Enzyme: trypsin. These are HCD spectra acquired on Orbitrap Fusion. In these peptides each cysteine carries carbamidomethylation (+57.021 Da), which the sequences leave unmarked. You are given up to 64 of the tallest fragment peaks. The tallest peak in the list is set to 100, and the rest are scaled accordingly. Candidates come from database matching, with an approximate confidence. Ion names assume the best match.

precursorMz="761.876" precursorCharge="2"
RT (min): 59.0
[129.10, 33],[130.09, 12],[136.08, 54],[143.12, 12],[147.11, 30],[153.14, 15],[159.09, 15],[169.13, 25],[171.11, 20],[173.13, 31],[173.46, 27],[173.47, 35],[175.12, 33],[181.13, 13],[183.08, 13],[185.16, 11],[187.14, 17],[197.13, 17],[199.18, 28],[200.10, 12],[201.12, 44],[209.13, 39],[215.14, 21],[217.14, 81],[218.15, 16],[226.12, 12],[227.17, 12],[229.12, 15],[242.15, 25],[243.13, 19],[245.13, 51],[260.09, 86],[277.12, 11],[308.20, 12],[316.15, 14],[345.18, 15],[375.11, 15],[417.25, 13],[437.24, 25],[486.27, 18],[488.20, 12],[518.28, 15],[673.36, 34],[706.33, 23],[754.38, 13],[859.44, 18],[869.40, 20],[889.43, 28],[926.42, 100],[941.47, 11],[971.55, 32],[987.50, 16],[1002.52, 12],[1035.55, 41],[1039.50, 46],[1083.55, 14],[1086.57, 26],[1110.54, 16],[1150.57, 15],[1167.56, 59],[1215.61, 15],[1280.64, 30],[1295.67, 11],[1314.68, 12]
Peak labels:
147.11 y1 +K
218.15 y2 +A
754.38 y6
1035.55 y9 +PAI
518.28 y9^2
1150.57 y10 +D
260.09 b3 +SGD
488.20 b5 +ID
129.10 y1-H2O
130.09 y1-NH3
201.12 y2-NH3
136.08 Y immonium
ID: SGDIDPAIMEYIAK, highly likely, 90%
Elemental formula: C67H107N15O23S | Calculated monoisotopic mass: 1521.7385 Da | Cleavages seen: 6 of 13 | Observed mass: 1521.737 Da